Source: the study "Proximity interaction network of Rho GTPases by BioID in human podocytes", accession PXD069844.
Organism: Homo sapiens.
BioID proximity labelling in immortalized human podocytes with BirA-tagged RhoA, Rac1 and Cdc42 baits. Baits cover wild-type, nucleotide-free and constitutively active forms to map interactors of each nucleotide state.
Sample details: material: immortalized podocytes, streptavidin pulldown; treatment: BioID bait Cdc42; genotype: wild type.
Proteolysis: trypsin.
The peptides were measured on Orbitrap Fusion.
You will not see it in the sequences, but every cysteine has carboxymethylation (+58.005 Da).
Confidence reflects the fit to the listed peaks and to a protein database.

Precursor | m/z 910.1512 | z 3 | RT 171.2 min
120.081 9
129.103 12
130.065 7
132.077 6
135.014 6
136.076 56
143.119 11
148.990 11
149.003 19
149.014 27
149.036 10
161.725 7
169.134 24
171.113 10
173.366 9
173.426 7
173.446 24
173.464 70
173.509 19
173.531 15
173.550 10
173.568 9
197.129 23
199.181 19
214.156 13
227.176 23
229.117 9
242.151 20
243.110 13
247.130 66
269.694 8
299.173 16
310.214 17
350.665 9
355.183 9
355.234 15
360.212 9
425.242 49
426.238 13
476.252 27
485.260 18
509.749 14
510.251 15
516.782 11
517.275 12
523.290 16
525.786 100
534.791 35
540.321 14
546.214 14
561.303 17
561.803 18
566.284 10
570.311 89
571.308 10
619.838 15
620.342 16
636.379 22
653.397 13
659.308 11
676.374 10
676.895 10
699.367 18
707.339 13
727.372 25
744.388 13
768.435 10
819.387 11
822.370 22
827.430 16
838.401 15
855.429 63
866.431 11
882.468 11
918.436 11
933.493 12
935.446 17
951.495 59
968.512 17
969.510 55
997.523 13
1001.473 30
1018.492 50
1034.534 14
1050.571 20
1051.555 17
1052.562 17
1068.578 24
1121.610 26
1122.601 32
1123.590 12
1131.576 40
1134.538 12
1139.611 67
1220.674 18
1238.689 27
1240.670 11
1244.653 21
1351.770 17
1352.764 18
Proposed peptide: QILGQLDGGSVAVLPVIDSTNQYLLD
ID confidence: 99%
Mods: none | Theoretical neutral mass: 2727.4331 Da | Backbone bonds with an ion: 14 of 25 | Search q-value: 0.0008 | From protein: Bifunctional ligase/repressor BirA (birA, P06709) | Protein positions: 71-96 | Precursor neutral mass: 2727.432 Da | Peptide ends: one end was not made by the enzyme | Stretches of unproven order: Q1-I2, G4-Q5, P15-S19, T20-Y23, L25-D26
Interpreted peaks:
m/z 247.130: y2
m/z 360.212: y3
m/z 866.431: y7
m/z 242.151: b2
m/z 355.234: b3
m/z 540.321: b5
m/z 653.397: b6
m/z 768.435: b7
m/z 882.468: b9
m/z 969.510: b10
m/z 1068.578: b11
m/z 1139.611: b12
m/z 1238.689: b13
m/z 1351.770: b14
m/z 229.117: y2-H2O
m/z 935.446: y8-H2O
m/z 523.290: b5-NH3
m/z 636.379: b6-NH3
m/z 951.495: b10-H2O
m/z 1050.571: b11-H2O
m/z 1051.555: b11-NH3
m/z 1121.610: b12-H2O
m/z 1122.601: b12-NH3
m/z 1220.674: b13-H2O
m/z 214.156: a2
m/z 299.173: int(LGQ)
m/z 310.214: int(VLP)
m/z 425.242: int(PVID)
m/z 136.076: immonium Y
m/z 1052.562: b11-NH3 M+1
m/z 1352.764: b14 M+1